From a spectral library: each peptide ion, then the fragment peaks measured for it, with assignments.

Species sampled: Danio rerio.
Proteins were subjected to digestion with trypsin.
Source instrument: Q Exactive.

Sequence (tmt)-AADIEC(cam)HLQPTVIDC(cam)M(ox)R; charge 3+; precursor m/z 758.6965
102.055 <3> "immonium E"
110.072 <100> "immonium H"
110.076 <4>
133.043 <14> "immonium C(cam)"
136.076 <4>
158.092 <3> "y1-NH3"
171.113 <3>
173.150 <3>
175.119 <14> "y1"
181.097 <7>
188.160 <3>
230.171 <29> "intact tag"
248.181 <7>
270.102 <4>
280.166 <10> "PTV-H2O internal"
298.177 <4> "PTV internal"
301.208 <4> "b1"
376.276 <13>
408.275 <3>
464.175 <11> "y3-H2O"
468.243 <11>
482.188 <3> "y3"
487.272 <49> "b3"
499.749 <4>
505.318 <3>
513.750 <10> "b7++"
526.287 <3> "PTVID internal"
557.343 <2>
572.363 <3> "a4"
600.356 <27> "b4"
729.399 <52> "b5"
798.421 <20>
861.435 <23> "a6"
889.232 <3>
889.429 <49> "b6"
989.454 <17> "y8-H2O"
1007.466 <11> "y8"
1100.481 <3>
1230.594 <3> "y10-H2O"
1343.528 <3>
Confidence in the match: very high

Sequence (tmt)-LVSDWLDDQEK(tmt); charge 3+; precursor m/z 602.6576
120.081 <20>
136.076 <10>
159.092 <29> "immonium W"
230.170 <69> "intact tag"
343.254 <22> "b1"
354.700 <7>
376.276 <48> "y1"
442.323 <11> "b2"
473.330 <7>
489.361 <12>
505.319 <24> "y2"
567.184 <7>
616.352 <8> "y3-NH3"
643.379 <8>
644.382 <100> "b4"
652.424 <8>
660.361 <7>
830.464 <9> "b5"
863.426 <12> "y5"
Confidence in the match: very high

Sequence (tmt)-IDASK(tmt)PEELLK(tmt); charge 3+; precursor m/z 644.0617
110.072 <20>
120.081 <7>
136.076 <7>
158.093 <3>
173.150 <6>
175.119 <11>
175.157 <4>
186.153 <3>
188.160 <8>
230.170 <100> "intact tag"
248.181 <10>
288.203 <7>
301.244 <4>
315.260 <11> "a1"
330.272 <3>
343.254 <16> "b1"
376.276 <36> "y1"
433.297 <6>
458.280 <15> "b2"
473.310 <4>
475.345 <8>
487.310 <6> "b5++"
489.361 <9> "y2"
501.325 <3> "a3"
529.318 <9> "b3"
569.350 <8>
588.354 <5> "a4"
588.428 <3>
602.447 <7> "y3"
616.348 <5> "b4"
664.877 <3> "b8++"
731.490 <3> "y4"
736.960 <8> "y9++"
816.491 <4>
887.033 <9>
957.581 <19> "y6"
1130.641 <8>
1131.616 <7>
1132.606 <4>
1622.940 <3>
Confidence in the match: very high